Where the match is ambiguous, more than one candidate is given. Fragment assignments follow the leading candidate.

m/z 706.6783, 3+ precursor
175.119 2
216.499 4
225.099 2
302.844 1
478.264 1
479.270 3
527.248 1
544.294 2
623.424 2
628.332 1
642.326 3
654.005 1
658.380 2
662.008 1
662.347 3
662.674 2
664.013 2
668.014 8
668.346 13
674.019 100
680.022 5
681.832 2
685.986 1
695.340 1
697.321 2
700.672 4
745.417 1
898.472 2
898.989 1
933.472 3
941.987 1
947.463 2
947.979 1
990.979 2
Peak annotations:
| m/z | ion |
|---|---|
| 175.119 | y1 |
| 658.380 | y6 |
| 745.417 | y7 |
| 544.294 | y10++ |
| 947.463 | y17++ |
| 990.979 | y18++ |
| 225.099 | b2 |
| 898.472 | y17-H3PO4++ |
| 941.987 | y18-H3PO4++ |
| 681.832 | b13-H3PO4++ |
| 674.019 | precursor-H3PO4+++ |
| 700.672 | precursor-H2O+++ |
Candidate peptides:
  HSAVQRQGS[+79.9663]GRESPSLVSR	moderate

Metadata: Sample: Mus musculus. Sample details: strain: NRAS-mutated mouse melanoma cells; material: cultured melanoma cells; medium: HAM F-12 with 10% fetal bovine serum; extract: anti-ARAF immunoprecipitation, on-bead tryptic digest. Protease: trypsin. The mass spectrometer used was Q Exactive HF-X, with HCD as the fragmentation method.